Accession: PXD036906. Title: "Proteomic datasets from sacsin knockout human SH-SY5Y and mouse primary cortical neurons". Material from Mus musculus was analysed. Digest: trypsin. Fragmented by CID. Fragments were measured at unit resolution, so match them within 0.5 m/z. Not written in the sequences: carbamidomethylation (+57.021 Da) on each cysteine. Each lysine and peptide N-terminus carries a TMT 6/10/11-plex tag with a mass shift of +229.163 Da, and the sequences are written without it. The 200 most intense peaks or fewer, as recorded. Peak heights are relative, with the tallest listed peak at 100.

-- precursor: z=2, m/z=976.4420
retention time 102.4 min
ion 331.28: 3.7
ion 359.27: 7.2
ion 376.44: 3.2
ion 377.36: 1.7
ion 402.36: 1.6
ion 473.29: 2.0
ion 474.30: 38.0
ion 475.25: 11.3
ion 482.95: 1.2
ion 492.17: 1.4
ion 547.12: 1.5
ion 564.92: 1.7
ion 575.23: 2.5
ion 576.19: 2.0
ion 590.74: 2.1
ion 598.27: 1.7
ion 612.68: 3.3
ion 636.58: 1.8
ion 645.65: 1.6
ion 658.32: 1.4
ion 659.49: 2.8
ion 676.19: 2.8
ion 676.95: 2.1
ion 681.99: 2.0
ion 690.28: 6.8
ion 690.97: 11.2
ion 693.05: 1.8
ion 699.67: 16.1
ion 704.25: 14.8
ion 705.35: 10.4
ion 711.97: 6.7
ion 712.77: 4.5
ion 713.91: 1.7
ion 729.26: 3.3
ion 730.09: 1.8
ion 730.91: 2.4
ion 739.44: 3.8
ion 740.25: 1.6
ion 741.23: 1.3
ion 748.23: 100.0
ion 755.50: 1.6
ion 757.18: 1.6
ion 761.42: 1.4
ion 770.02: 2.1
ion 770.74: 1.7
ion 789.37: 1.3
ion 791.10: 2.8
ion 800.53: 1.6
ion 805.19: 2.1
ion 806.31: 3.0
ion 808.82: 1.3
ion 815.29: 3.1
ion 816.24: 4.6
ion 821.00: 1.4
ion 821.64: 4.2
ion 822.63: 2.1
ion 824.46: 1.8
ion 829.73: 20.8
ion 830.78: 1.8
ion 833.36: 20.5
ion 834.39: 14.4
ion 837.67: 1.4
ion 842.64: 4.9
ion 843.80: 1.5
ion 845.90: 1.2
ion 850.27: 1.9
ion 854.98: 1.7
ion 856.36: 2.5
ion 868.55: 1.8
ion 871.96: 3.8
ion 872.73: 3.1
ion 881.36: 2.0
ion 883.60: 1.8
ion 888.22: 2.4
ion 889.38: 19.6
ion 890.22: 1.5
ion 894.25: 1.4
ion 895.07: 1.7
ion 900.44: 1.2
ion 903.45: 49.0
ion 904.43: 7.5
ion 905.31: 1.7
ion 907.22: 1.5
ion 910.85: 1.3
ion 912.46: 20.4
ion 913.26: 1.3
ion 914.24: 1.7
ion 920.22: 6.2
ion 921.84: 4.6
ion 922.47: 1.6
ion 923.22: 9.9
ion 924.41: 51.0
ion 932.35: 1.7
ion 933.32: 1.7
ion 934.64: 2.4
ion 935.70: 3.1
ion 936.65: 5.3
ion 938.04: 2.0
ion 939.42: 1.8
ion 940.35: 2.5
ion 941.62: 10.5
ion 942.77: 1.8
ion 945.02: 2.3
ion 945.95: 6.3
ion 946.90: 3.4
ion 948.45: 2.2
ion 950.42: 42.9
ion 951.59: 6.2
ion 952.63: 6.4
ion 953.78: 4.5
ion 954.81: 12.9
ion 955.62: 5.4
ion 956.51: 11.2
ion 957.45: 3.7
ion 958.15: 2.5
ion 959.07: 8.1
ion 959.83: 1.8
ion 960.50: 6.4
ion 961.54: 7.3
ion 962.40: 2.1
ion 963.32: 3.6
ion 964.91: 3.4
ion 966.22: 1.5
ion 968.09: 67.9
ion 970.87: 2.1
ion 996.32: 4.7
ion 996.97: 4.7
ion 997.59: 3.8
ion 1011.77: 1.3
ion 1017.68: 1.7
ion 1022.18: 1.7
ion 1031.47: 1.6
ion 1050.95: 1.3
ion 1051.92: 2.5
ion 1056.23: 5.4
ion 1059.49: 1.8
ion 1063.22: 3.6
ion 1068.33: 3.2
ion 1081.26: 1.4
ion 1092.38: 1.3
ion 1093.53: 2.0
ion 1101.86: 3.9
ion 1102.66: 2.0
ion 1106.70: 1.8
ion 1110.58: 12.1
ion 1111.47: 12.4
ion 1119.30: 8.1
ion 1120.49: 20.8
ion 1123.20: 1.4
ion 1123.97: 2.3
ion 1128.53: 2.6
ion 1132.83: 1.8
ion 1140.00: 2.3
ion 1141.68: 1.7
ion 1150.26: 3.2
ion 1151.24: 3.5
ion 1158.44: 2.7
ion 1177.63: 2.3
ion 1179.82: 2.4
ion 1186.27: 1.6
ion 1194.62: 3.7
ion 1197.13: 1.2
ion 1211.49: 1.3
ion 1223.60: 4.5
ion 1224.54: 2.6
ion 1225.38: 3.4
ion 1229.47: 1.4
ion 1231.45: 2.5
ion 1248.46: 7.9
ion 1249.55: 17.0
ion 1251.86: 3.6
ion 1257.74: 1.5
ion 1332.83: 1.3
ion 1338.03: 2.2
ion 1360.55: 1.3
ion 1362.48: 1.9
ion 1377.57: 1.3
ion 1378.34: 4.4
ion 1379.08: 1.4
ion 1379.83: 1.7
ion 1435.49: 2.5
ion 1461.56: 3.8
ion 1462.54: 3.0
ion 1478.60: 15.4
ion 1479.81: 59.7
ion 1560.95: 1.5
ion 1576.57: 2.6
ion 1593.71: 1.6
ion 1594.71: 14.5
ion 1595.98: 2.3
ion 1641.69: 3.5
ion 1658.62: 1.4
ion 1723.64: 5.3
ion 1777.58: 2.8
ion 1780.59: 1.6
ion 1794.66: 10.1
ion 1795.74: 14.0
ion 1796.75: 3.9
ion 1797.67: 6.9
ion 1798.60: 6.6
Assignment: EDTEEYNLRDYFE
Est. probability: 99%
Precursor mass error: +0.4 ppm
Matched intensity: 25%
Backbone bonds with an ion: 10 of 12
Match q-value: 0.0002
Labelled peaks: 331.28 a1, 359.27 b1, 474.30 b2, 475.25 b2 M+1, 575.23 b3, 704.25 b4, 729.26 y5, 730.09 y5 M+1, 748.23 b10++, 815.29 b5-H2O, 829.73 b11++, 833.36 b5, 956.51 y7, 957.45 y7 M+1, 996.32 b6, 1110.58 b7, 1119.30 y8, 1223.60 b8, 1224.54 b8 M+1, 1248.46 y9, 1478.60 y11